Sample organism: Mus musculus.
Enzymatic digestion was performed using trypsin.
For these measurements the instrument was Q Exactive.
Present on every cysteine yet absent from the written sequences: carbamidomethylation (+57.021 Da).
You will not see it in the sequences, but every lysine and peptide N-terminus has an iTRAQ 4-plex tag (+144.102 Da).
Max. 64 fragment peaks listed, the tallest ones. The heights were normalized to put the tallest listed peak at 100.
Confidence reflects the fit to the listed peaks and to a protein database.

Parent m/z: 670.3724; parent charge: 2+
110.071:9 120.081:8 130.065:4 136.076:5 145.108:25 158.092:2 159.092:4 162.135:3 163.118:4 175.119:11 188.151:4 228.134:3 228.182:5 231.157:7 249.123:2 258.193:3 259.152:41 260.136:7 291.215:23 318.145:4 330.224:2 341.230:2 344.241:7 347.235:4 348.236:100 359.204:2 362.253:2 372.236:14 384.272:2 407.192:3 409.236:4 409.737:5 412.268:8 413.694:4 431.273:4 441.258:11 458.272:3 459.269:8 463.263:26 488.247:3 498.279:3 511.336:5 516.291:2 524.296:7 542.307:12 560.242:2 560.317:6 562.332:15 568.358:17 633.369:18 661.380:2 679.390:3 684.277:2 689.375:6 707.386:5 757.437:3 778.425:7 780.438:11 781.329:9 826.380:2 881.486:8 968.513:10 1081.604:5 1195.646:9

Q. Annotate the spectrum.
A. 120.08 is F immonium, 145.11 is intact tag, 231.16 is a1, 249.12 is TF internal, 259.15 is b1, 291.22 is y1, 330.22 is y2-H2O, 344.24 is a2, 348.24 is y2, 372.24 is b2, 407.19 is STFA internal, 431.27 is a3, 441.26 is b3-H2O, 459.27 is b3, 463.26 is y3, 542.31 is b4-H2O, 560.32 is b4, 562.33 is y4, 633.37 is y5, 679.39 is a5, 689.38 is b5-H2O, 707.39 is b5, 778.43 is b6, 780.44 is y6, 881.49 is y7, 968.51 is y8, 1081.60 is y9

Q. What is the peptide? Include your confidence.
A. NLSTFAVDGK
Conf.: 0.90

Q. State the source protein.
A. Glutamine amidotransferase-like class 1 domain-containing protein 3, mitochondrial (Gatd3, Q9D172), residues 140 to 149.